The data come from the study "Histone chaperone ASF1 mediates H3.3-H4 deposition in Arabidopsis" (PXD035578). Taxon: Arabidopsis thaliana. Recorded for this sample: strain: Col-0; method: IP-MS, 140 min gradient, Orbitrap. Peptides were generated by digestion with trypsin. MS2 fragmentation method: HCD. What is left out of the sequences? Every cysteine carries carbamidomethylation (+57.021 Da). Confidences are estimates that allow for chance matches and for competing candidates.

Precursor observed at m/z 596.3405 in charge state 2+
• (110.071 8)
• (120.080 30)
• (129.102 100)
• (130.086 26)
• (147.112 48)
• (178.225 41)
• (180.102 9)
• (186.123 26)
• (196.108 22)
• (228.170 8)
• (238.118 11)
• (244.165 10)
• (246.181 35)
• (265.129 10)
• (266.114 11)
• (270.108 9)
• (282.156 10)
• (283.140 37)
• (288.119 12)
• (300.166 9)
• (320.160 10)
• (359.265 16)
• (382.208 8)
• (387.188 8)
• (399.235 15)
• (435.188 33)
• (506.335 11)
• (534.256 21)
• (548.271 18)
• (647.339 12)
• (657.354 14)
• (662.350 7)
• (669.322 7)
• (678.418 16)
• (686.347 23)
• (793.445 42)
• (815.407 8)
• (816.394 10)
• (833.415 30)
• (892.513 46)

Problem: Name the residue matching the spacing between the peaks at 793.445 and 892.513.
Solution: The interval measures 99.068 and matches valine (V), residue mass 99.068.

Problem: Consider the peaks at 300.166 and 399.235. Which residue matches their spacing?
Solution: The step is 99.069; valine (V) has residue mass 99.068 and matches it.

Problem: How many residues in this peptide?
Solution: A total of 11 residues.

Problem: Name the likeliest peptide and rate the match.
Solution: NGKVDTAFIVK
Probability: 0.99

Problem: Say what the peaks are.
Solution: y1 +K = 147.112, y2 +V = 246.181, y3 +I = 359.265, y4 +F = 506.335, y6 +TA = 678.418, y7 +D = 793.445, y8 +V = 892.513, b3 +NGK = 300.166, b4 +V = 399.235, b7 +DTA = 686.347, b8 +F = 833.415, y1-H2O = 129.102, y1-NH3 = 130.086, y2-H2O = 228.170, b3-H2O = 282.156, b3-NH3 = 283.140, b4-NH3 = 382.208, b7-NH3 = 669.322, b8-H2O = 815.407, b8-NH3 = 816.394, int. GK = 186.123, int. DTA-H2O = 270.108, int. DTA = 288.119, int. TAF = 320.160, int. VDTA = 387.188, int. DTAF = 435.188, Imm-F = 120.080

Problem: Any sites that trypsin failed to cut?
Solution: 1, C-terminal to K3.

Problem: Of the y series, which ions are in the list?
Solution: y1, y2, y3, y4, y6, y7 and y8.

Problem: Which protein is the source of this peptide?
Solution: Biotin carboxylase, chloroplastic (CAC2, O04983), residues 505 to 515; the same sequence is also encoded elsewhere (other genes: 4).